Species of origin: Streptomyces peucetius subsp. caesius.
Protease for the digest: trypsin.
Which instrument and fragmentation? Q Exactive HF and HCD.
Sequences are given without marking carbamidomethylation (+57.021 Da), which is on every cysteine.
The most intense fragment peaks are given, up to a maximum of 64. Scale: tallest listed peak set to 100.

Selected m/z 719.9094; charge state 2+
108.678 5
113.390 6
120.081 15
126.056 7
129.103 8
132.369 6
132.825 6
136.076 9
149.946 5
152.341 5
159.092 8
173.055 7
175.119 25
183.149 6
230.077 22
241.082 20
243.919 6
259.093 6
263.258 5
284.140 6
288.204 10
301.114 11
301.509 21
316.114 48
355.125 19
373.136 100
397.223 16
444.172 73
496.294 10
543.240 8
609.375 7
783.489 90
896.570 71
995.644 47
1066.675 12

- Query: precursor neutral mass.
  The neutral mass is 1437.804 Da, from (m/z − 1.00728) × 2.

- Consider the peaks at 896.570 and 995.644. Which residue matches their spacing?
  With a residue mass of 99.068, valine (V) matches the gap of 99.074.

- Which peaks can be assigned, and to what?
  175.119 y(1); 288.204 y(2); 783.489 y(6); 896.570 y(7); 995.644 y(8); 1066.675 y(9); 259.093 b(2); 316.114 b(3); 373.136 b(4); 444.172 b(5); 543.240 b(6); 241.082 b(2)-H2O; 355.125 b(4)-H2O; 173.055 int. DG; 230.077 int. DGG; 284.140 int. PW; 301.114 int. DGGA; 397.223 int. LPW; 496.294 int. VLPW; 609.375 int. PWLVI; 159.092 W immonium

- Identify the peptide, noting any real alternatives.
  [Acetyl]-TDGGAVLPWLVIR, 99%